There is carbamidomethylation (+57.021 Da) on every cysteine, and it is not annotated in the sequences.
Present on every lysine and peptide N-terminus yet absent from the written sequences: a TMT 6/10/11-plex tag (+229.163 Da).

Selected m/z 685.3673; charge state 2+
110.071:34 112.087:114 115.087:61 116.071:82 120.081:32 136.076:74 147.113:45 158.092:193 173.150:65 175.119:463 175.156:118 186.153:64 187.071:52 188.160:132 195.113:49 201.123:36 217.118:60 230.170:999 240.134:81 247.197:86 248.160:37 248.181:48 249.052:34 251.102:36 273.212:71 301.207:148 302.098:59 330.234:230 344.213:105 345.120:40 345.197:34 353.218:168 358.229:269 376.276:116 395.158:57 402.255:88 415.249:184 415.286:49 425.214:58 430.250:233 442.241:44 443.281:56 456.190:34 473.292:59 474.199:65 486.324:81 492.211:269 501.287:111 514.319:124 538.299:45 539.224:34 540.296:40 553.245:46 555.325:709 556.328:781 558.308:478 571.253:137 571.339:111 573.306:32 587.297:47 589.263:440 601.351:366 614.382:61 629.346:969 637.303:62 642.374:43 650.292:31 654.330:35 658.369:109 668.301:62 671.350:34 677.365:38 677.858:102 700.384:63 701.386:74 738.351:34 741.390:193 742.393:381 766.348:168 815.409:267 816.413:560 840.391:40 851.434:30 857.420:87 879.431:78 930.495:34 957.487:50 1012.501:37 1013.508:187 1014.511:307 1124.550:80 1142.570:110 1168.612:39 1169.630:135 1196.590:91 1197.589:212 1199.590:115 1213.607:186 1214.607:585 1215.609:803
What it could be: {"QGVDADIN[Ammonia-loss]GLR": "likely, 70%", "anything else": "unlikely, 30%"}
Observed mass: 1368.720 Da
Ions assigned:
- R-NH3 immonium, 112.087
- y1-NH3, 158.092
- y1, 175.119
- intact tag, 230.170
- int(DAD), 302.098
- a1, 330.234
- b1, 358.229
- b2, 415.249
- y4-NH3, 425.214
- y4, 442.241
- a3, 486.324
- b3, 514.319
- y5-NH3, 538.299
- y5, 555.325
- a4, 601.351
- b4, 629.346
- b5, 700.384
- y7, 741.390
- b6, 815.409
- y10, 1012.501

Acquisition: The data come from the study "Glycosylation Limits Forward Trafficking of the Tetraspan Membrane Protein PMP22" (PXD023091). Species sampled: Homo sapiens. Enzyme: trypsin. The peptide ions were fragmented by HCD.